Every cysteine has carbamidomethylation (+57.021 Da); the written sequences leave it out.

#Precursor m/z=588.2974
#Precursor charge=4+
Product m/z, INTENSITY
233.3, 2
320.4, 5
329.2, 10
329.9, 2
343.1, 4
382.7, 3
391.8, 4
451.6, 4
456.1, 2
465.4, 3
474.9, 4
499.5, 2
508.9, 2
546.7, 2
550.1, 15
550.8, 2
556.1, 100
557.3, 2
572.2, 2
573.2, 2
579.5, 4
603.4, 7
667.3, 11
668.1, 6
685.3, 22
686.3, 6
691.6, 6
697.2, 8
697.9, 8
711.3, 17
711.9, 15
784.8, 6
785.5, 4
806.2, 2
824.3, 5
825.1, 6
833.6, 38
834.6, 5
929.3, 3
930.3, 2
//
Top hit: FITHSVPFSEINTAFDLM[Oxidation]HK (98%)
Modified residues: oxidation on M18 | Elemental formula: C108H160N26O31S | Monoisotopic mass: 2349.1464 Da | Precursor mass error: +6.0 ppm | Bonds covered: 6 of 19 | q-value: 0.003
Peak annotations: b_7++ 391.8, b_8++ 465.4, b_9++ 508.9, y_9++ 546.7, y_14-H2O+++ 550.1, y_14+++ 556.1, b_10++ 573.2, y_10++ 603.4, b_6-H2O 667.3, b_6 685.3, b_6 isotope 686.3, y_12++ 711.3, y_13++ 784.8, y_14++ 833.6

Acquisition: The sample was obtained from Oryza sativa. The sample: material: undifferentiated cultured cells; extract: tryptic digest; fraction: IEF fraction 4. Peptides were generated by digestion with trypsin. Which instrument? LTQ Orbitrap. Fragment masses are of low resolution, good to about 0.5 m/z.